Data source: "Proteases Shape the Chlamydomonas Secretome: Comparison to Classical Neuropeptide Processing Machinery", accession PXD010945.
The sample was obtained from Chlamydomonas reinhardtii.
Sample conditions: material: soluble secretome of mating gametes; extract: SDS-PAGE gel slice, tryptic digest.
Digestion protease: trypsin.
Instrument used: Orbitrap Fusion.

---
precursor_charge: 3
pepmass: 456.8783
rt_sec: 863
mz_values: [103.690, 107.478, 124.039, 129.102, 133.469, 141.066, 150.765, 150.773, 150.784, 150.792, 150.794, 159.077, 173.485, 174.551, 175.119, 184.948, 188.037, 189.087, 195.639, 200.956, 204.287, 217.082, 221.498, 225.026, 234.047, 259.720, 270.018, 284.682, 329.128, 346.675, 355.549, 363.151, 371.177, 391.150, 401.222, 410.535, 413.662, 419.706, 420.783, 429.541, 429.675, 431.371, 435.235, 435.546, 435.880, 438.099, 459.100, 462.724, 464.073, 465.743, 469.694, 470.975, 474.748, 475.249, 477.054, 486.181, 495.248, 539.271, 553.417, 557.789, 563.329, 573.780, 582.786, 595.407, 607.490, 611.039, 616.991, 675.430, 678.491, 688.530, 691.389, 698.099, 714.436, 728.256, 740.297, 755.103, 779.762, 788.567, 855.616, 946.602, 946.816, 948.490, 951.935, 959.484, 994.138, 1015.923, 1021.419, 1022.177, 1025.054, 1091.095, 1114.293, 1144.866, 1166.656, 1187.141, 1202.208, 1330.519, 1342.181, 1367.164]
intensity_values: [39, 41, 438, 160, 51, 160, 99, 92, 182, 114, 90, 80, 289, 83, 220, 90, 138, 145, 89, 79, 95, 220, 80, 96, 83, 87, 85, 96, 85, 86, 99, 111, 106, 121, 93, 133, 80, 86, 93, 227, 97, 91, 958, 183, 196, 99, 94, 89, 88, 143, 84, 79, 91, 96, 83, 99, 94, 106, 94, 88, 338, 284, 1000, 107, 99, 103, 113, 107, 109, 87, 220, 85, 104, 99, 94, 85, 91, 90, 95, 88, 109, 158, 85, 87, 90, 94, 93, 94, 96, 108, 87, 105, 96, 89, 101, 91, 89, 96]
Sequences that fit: {"GM[Oxidation]SEEQQKPYR": "very high"}
Mods: oxidation on M2
Elemental formula: C56H89N17O21S
Calculated mass: 1367.6140 Da
Precursor error: -0.7 ppm
Cleavages seen: 7 of 10
From protein: HMG box domain-containing protein (CHLRE_16g672300v5, A8J3F0)
Observed mass: 1367.613 Da
Order not fixed by the main ion series: G1-M2, E5-Q6, P9-Y10
Peak assignments: [(141.066, "b(2)-CH4SO"), (175.119, "y(1)"), (435.235, "y(3)"), (435.546, "p-CH4SO+++"), (435.880, "p-CH4SO+++ M+1"), (465.743, "y(7)-H2O++"), (474.748, "y(7)++"), (475.249, "y(7)++ M+1"), (486.181, "b(5)-CH4SO"), (539.271, "y(8)++"), (563.329, "y(4)"), (573.780, "y(9)-H2O++"), (582.786, "y(9)++"), (691.389, "y(5)"), (948.490, "y(7)")]